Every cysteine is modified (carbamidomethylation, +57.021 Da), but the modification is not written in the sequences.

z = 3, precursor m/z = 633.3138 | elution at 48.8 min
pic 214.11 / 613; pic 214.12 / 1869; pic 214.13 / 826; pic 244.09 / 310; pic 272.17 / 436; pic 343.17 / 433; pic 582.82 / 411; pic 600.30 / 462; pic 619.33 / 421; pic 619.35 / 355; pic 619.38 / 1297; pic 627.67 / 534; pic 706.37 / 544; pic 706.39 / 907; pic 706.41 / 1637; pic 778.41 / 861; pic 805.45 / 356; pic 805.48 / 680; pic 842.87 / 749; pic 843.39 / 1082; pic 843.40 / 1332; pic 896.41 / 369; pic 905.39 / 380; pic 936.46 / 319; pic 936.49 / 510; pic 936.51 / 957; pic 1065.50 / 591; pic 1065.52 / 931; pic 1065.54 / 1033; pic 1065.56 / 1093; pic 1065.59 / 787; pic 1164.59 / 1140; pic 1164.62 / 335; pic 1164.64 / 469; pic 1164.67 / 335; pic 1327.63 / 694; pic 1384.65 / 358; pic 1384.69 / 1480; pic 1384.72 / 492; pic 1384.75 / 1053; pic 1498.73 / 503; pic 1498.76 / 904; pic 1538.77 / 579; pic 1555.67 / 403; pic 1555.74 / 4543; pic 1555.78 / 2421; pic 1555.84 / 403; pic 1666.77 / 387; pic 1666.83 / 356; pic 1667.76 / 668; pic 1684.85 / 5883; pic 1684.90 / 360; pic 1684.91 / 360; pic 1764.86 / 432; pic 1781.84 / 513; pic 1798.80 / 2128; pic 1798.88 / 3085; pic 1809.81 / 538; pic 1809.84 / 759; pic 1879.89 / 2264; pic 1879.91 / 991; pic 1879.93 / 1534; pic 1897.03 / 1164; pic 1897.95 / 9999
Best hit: VNEGNGYVEMVSPHLPR
Match confidence: 99%
Chemical formula: C82H128N24O26S
Calculated monoisotopic mass: 1896.9152 Da
Precursor error: +2.3 ppm
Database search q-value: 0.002
Measured neutral mass: 1896.920 Da
Order taken from the database: G6-Y7, P13-L15, P16-R17
Fragment matches: 1897.95 (precursor+) | 1684.85 (y15+) | 1798.88 (y16+) | 1555.78 (y14+) | 214.12 (b2+) | 706.41 (y6+) | 619.38 (y5+) | 1065.54 (y9+) | 936.51 (y8+) | 1498.76 (y13+) | 805.48 (y7+) | 1667.76 (y15-NH3+) | 1538.77 (y14-NH3+) | 1781.84 (y16-NH3+) | 1384.72 (y12+) | 272.17 (y2+) | 343.17 (b3+) | 582.82 (y10++) | 1666.83 (y15-H2O+) | 1164.62 (y10+)

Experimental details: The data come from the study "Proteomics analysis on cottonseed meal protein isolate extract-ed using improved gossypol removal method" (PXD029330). Sample species: Gossypium hirsutum. Proteolysis: trypsin. Recorded on TripleTOF 6600.